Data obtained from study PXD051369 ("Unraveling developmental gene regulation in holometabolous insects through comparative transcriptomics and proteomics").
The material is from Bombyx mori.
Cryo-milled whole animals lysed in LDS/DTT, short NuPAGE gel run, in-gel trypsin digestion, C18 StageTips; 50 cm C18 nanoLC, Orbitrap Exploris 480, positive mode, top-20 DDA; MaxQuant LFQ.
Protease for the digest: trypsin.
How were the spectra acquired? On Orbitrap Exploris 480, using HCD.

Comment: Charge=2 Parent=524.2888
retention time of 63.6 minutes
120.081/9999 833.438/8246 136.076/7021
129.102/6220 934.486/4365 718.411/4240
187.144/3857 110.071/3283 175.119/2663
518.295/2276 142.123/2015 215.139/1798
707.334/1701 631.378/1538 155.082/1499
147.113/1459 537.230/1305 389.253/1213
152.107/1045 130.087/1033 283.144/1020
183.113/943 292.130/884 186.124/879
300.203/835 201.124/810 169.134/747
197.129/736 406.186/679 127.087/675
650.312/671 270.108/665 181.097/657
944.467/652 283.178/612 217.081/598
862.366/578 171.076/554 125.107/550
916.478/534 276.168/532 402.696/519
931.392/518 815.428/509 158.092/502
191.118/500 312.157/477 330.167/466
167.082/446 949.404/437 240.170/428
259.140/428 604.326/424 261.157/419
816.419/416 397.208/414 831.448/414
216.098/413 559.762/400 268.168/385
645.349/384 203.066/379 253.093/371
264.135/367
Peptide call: LTDSLELTR (prob. 99%)
Modified residues: none
Calculated mass: 1046.5608 Da
Bonds covered: 8 of 8
Neutral mass: 1046.563 Da
Order not shown by the fragments: none
Peak identities:
120.081/9999[unknown] 833.438/8246[y7+] 136.076/7021[unknown]
129.102/6220[unknown] 934.486/4365[y8+] 718.411/4240[y6+]
187.144/3857[a2+] 110.071/3283[unknown] 175.119/2663[y1+]
518.295/2276[y4+] 142.123/2015[unknown] 215.139/1798[b2+]
707.334/1701[unknown] 631.378/1538[y5+] 155.082/1499[unknown]
147.113/1459[unknown] 537.230/1305[unknown] 389.253/1213[y3+]
152.107/1045[unknown] 130.087/1033[unknown] 283.144/1020[unknown]
183.113/943[unknown] 292.130/884[unknown] 186.124/879[unknown]
300.203/835[unknown] 201.124/810[unknown] 169.134/747[unknown]
197.129/736[b2-H2O+] 406.186/679[unknown] 127.087/675[unknown]
650.312/671[unknown] 270.108/665[unknown] 181.097/657[unknown]
944.467/652[unknown] 283.178/612[unknown] 217.081/598[unknown]
862.366/578[unknown] 171.076/554[unknown] 125.107/550[unknown]
916.478/534[y8-H2O+] 276.168/532[y2+] 402.696/519[unknown]
931.392/518[unknown] 815.428/509[y7-H2O+] 158.092/502[y1-NH3+]
191.118/500[unknown] 312.157/477[b3-H2O+] 330.167/466[b3+]
167.082/446[unknown] 949.404/437[unknown] 240.170/428[unknown]
259.140/428[y2-NH3+] 604.326/424[unknown] 261.157/419[unknown]
816.419/416[y7-NH3+] 397.208/414[unknown] 831.448/414[unknown]
216.098/413[unknown] 559.762/400[unknown] 268.168/385[unknown]
645.349/384[unknown] 203.066/379[unknown] 253.093/371[unknown]
264.135/367[unknown]